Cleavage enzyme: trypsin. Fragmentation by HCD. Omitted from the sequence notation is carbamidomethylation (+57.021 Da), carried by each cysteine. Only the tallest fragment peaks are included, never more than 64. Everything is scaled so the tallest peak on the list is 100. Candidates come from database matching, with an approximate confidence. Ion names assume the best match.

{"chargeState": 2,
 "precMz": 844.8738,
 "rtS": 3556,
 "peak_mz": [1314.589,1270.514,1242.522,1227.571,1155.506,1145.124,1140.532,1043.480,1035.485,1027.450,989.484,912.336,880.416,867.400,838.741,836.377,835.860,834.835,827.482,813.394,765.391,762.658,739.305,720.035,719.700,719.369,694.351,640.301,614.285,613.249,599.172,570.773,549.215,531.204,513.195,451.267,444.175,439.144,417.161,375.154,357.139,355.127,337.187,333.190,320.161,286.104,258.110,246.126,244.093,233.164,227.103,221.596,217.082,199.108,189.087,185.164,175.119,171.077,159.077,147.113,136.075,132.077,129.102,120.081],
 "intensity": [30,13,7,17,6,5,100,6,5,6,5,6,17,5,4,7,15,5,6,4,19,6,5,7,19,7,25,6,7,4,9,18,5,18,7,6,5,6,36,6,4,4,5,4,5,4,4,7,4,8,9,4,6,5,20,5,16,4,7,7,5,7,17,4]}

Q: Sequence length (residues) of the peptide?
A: Residues: 16.

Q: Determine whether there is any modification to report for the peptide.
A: Yes, list deamidation on N3.

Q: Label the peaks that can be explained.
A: 175.119 (y1+ +R); 451.267 (y3+ +YL); 694.351 (y6+ +GAD); 765.391 (y7+ +A); 880.416 (y8+ +D); 1043.480 (y9+ +Y); 1140.532 (y10+ +P); 570.773 (y10++); 1227.571 (y11+ +S); 614.285 (y11++); 1314.589 (y12+ +S); 159.077 (b2+ +GT); 375.154 (b4+ +N(+0.98)T); 549.215 (b6+ +SS); 357.139 (b4-H2O+); 444.175 (b5-H2O+); 531.204 (b6-H2O+); 171.077 (internal TS-H2O); 189.087 (internal TS); 217.082 (internal TN(+0.98)); 244.093 (internal DAG); 136.075 (Imm-Y)

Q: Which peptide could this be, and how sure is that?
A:
  GTN(+0.98)TSSPYDAGADYLR | confident

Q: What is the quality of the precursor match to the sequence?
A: That is an error of +0.3 ppm, since the calculated m/z is 844.8736.